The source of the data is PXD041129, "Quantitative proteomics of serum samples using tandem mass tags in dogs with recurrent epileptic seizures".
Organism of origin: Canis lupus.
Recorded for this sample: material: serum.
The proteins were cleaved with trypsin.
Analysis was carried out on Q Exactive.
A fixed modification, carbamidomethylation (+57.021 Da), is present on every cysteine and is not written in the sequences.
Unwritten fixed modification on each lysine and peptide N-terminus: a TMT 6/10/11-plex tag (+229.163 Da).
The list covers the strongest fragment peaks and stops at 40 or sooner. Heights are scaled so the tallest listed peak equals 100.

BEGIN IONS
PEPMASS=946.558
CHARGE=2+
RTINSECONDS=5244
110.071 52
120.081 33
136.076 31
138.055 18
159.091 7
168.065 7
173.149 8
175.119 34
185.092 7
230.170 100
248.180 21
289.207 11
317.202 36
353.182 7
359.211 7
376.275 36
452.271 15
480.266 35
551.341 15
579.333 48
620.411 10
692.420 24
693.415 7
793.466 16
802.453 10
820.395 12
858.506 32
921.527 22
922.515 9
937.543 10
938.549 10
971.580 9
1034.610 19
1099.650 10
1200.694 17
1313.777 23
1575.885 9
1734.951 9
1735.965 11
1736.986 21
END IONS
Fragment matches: 175.119 -> y(1) +R, 858.506 -> y(8), 971.580 -> y(9) +L, 1099.650 -> y(10) +Q, 1200.694 -> y(11) +T, 1313.777 -> y(12) +L, 317.202 -> b(1) +S, 480.266 -> b(2) +Y, 579.333 -> b(3) +V, 692.420 -> b(4) +L, 793.466 -> b(5) +T, 921.527 -> b(6) +Q, 1034.610 -> b(7) +L, 289.207 -> a(1), 452.271 -> a(2), 551.341 -> a(3), 937.543 -> prec-H2O²⁺, 185.092 -> internal PS, 136.076 -> Imm-Y, 230.170 -> whole tag
Top candidate: SYVLTQLPSVSVTLR, probability 99%
Chemical formula: C83[13C]4H147N20[15N]O25
Monoisotopic mass: 1891.0982 Da
Share of listed intensity explained: 63%
Observed mass: 1891.101 Da
Specificity: one end was not made by the enzyme